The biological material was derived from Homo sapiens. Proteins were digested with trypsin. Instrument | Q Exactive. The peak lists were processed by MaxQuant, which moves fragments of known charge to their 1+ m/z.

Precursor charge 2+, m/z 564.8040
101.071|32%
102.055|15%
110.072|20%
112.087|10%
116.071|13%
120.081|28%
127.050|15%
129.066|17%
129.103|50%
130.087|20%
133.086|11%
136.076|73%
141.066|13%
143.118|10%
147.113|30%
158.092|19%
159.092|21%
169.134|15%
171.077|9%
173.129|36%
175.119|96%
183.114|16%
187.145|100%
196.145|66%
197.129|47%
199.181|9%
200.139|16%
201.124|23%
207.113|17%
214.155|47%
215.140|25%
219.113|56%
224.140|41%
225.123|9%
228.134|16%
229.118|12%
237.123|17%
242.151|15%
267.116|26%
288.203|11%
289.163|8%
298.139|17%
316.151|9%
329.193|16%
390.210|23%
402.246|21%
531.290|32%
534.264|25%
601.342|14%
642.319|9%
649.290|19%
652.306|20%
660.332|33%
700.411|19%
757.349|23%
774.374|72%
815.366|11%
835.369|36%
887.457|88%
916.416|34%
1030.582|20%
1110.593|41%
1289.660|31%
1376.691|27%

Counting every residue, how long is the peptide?
Length: 9 residues.

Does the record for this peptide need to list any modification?
No modification to report.

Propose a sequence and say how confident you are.
QLLNEENLR (0.99)

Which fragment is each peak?
101.071 -> a1; 102.055 -> E immonium; 112.087 -> R-NH3 immonium; 158.092 -> y1-NH3; 175.119 -> y1; 214.155 -> a2; 224.140 -> b2-H2O; 225.123 -> b2-NH3; 242.151 -> b2; 288.203 -> y2; 402.246 -> y3; 531.290 -> y4; 642.319 -> y5-H2O; 660.332 -> y5; 757.349 -> y6-NH3; 774.374 -> y6; 887.457 -> y7